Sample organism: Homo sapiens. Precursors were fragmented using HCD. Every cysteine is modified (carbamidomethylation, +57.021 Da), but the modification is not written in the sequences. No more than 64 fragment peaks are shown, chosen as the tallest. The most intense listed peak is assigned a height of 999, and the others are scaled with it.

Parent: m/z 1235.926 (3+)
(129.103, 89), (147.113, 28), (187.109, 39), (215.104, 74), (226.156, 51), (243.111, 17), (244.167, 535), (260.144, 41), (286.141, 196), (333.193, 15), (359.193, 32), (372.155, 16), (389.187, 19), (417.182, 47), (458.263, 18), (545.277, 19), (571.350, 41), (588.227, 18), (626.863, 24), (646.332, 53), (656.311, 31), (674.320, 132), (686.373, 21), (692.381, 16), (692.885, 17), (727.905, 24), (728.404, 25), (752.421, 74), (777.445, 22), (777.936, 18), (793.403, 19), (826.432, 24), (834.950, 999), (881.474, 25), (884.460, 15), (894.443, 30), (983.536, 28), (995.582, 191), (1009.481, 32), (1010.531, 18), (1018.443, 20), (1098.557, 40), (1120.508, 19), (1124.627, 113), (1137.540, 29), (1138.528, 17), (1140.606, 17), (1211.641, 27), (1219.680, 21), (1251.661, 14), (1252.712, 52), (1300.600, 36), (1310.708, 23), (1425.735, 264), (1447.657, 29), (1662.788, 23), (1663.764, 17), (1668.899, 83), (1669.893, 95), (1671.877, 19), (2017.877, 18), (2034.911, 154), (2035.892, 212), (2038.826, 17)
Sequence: (ac)-HWWENVYGFDMTCIRDVAMKEPLVDIVDPK [90%]
Mods: acetylation on the N-terminus; Theoretical neutral mass: 3704.7466 Da; Bonds covered: 13 of 29; Taxon: Homo sapiens
Interpreted peaks:
(129.103, 89) (y1-H2O), (147.113, 28) (y1), (187.109, 39) (int DV-CO), (215.104, 74) (int DV), (226.156, 51) (y2-H2O), (243.111, 17) (?), (244.167, 535) (y2), (260.144, 41) (int MK), (286.141, 196) (int DVA), (333.193, 15) (?), (359.193, 32) (y3), (372.155, 16) (?), (389.187, 19) (int MKE), (417.182, 47) (int DVAM), (458.263, 18) (y4), (545.277, 19) (?), (571.350, 41) (y5), (588.227, 18) (?), (626.863, 24) (y11++), (646.332, 53) (?), (656.311, 31) (?), (674.320, 132) (?), (686.373, 21) (y6), (692.381, 16) (y12++), (692.885, 17) (y12++ M+1), (727.905, 24) (y13++), (728.404, 25) (y13++ M+1), (752.421, 74) (?), (777.445, 22) (y14++), (777.936, 18) (?), (793.403, 19) (?), (826.432, 24) (y15-NH3++), (834.950, 999) (y15++), (881.474, 25) (?), (884.460, 15) (?), (894.443, 30) (?), (983.536, 28) (?), (995.582, 191) (y9), (1009.481, 32) (?), (1010.531, 18) (?), (1018.443, 20) (?), (1098.557, 40) (?), (1120.508, 19) (?), (1124.627, 113) (y10), (1137.540, 29) (?), (1138.528, 17) (?), (1140.606, 17) (?), (1211.641, 27) (?), (1219.680, 21) (?), (1251.661, 14) (?), (1252.712, 52) (y11), (1300.600, 36) (?), (1310.708, 23) (?), (1425.735, 264) (?), (1447.657, 29) (?), (1662.788, 23) (?), (1663.764, 17) (?), (1668.899, 83) (y15), (1669.893, 95) (y15 M+1), (1671.877, 19) (?), (2017.877, 18) (?), (2034.911, 154) (?), (2035.892, 212) (?), (2038.826, 17) (?)